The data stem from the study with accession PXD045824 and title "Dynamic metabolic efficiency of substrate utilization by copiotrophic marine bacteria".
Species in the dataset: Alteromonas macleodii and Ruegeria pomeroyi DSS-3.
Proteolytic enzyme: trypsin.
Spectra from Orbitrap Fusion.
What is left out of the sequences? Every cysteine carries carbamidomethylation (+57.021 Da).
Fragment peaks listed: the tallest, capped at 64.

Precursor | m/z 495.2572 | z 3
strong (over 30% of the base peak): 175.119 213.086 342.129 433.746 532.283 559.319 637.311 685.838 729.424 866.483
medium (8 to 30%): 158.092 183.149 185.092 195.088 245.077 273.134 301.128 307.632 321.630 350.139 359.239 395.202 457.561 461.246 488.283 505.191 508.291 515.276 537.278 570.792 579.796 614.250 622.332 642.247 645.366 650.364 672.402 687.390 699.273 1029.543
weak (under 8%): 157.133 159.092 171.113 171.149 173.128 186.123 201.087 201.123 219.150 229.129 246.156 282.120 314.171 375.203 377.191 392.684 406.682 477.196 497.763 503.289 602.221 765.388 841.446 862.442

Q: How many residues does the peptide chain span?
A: Number of residues: 13.

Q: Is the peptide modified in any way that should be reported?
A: No modifications to list.

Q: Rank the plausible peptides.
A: LPDEYHGLAELAR (prob. 0.99)

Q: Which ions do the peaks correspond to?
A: 729.42 is y(7), 559.32 is y(5), 175.12 is y(1), 866.48 is y(8), 433.75 is y(8)^2, 342.13 is internal PDE, 213.09 is internal PD, 685.84 is y(12)^2, 637.31 is y(11)^2, 457.56 is y(12)^3, 359.24 is y(3), 488.28 is y(4), 672.40 is y(6), 185.09 is internal PD-CO, 195.09 is internal HG, 273.13 is internal YH-CO, 505.19 is internal PDEY, 301.13 is internal YH, 245.08 is internal DE, 642.25 is internal PDEYH, 699.27 is internal PDEYHG, 158.09 is y(1)-NH3, 570.79 is y(10)-H2O^2, 1029.54 is y(9), 515.28 is y(9)^2, 183.15 is a(2), 579.80 is y(10)^2, 406.68 is b(7)^2, 246.16 is y(2), 171.11 is internal GL, 229.13 is y(2)-NH3, 314.17 is internal LAE, 201.09 is internal AE